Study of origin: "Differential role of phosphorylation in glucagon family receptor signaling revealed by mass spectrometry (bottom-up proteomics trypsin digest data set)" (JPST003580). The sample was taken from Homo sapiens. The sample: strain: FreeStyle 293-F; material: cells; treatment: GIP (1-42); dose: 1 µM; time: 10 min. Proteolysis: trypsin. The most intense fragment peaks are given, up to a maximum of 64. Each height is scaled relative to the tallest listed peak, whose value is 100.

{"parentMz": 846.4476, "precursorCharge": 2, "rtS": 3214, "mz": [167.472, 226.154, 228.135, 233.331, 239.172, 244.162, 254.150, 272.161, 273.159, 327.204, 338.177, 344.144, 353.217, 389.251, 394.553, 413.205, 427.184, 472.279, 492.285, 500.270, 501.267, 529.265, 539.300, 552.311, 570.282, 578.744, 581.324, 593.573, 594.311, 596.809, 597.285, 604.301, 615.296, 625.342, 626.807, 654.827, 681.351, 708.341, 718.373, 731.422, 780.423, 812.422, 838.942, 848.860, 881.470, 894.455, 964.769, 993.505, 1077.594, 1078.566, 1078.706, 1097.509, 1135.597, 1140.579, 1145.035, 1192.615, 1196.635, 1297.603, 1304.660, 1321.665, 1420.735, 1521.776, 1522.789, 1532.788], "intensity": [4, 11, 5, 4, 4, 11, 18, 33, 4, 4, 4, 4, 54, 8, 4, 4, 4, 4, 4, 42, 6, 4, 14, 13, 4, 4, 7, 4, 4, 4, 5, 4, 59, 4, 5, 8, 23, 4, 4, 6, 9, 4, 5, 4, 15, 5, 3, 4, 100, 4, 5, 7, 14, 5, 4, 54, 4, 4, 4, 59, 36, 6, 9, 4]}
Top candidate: (cam)-LTVEDPVTVEYITR
How sure: highly likely, 85%
Competing matches: none
Chemical formula: C75H122N18O26
Theoretical neutral mass: 1690.8778 Da
Error: +1.7 ppm
Backbone bonds with an ion: 10 of 13
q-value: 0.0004
Measured neutral mass: 1690.881 Da
Marked peaks: 389.251 (y3), 552.311 (y4), 681.351 (y5), 780.423 (y6), 881.470 (y7), 1077.594 (y9), 539.300 (y9^2+), 1192.615 (y10), 596.809 (y10^2+), 1321.665 (y11), 1420.735 (y12), 1521.776 (y13), 272.161 (b2), 500.270 (b4), 615.296 (b5), 1140.579 (b10), 254.150 (b2-H2O), 353.217 (b3-H2O), 597.285 (b5-H2O), 894.455 (b8-H2O), 244.162 (a2), 472.279 (a4), 344.144 (int(VED)), 413.205 (int(DPVT)), 1522.789 (y13 M+1)